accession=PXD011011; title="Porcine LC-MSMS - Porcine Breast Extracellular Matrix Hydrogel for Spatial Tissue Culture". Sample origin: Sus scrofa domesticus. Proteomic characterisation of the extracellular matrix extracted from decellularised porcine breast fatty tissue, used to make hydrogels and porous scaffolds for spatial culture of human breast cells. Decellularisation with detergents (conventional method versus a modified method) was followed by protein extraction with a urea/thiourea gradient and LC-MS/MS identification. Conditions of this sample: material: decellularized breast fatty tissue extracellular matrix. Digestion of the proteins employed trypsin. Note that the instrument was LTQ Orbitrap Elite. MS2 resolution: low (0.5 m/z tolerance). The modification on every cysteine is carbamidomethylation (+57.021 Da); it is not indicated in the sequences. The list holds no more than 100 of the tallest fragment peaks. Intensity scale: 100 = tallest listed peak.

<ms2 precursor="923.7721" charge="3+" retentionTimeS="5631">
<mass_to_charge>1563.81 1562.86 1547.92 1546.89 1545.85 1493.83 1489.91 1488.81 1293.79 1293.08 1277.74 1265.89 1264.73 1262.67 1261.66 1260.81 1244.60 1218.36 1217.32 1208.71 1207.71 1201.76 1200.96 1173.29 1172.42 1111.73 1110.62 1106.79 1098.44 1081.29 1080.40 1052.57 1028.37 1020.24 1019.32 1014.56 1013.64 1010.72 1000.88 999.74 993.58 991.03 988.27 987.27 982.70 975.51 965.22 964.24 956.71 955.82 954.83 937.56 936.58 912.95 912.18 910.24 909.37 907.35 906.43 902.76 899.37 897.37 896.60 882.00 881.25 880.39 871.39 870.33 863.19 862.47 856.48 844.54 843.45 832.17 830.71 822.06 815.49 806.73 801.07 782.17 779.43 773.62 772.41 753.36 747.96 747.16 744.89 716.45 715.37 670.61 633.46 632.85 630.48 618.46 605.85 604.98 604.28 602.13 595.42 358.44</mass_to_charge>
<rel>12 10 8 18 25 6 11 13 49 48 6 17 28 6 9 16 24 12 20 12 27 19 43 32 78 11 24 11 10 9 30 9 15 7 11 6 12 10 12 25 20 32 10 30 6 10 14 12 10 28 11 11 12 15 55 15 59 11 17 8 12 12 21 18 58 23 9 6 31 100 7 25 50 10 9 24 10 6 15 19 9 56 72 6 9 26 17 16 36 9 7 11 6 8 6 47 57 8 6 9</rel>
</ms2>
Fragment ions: nothing assigned
Proposed peptides: unidentified
Observed mass: 2768.294 Da